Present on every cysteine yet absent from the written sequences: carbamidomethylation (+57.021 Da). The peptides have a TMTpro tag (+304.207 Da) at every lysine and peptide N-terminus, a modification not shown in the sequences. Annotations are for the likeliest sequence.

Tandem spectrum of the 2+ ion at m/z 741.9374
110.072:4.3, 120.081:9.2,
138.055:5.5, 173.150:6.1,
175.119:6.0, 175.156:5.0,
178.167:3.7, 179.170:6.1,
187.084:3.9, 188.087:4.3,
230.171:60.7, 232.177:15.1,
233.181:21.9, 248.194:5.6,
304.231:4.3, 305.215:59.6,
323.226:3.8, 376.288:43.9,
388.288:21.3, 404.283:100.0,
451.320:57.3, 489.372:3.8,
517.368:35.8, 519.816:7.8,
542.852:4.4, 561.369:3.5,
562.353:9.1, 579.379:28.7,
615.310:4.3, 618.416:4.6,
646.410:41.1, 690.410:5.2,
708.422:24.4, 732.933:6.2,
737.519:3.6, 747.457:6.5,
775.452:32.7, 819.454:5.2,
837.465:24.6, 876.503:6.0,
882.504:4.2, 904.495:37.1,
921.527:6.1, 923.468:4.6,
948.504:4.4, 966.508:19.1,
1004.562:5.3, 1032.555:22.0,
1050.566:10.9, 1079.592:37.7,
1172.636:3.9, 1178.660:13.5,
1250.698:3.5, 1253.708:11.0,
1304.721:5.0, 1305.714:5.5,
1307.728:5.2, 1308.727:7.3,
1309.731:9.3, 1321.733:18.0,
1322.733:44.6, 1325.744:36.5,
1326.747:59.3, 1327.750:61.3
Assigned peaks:
451.320: y1 +K
579.379: y2 +Q
708.422: y3 +E
837.465: y4 +E
966.508: y5 +E
1079.592: y6 +L
404.283: b1 +V
517.368: b2 +L
646.410: b3 +E
775.452: b4 +E
904.495: b5 +E
1032.555: b6 +Q
561.369: y2-H2O
562.353: y2-NH3
690.410: y3-H2O
819.454: y4-H2O
948.504: y5-H2O
376.288: a1
489.372: a2
618.416: a3
747.457: a4
876.503: a5
1004.562: a6
732.933: precursor-H2O++
305.215: whole tag
Best hit: VLEEEQK (99%)
Modifications: only the fixed ones
Calculated monoisotopic mass: 1481.8587 Da
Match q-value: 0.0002
Protein: Ubiquinone biosynthesis protein COQ9, mitochondrial (COQ9, O75208)
Location: 160-166
Organism: Homo sapiens
Measured neutral mass: 1481.860 Da

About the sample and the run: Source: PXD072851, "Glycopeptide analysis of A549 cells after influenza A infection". Cells lysed in strong lysis buffer, trypsin digestion, TMT labelling, glycopeptide enrichment with phenylboronic acid beads (glyco proteome), off-line pre-fractionation, nano-LC-MS/MS on Orbitrap (Q Exactive Plus / Exploris 480). The sample: organism: Homo sapiens; influenza A virus; strain: A549; material: cells; fraction: F13. The proteins underwent trypsin digestion. Dissociation method: HCD.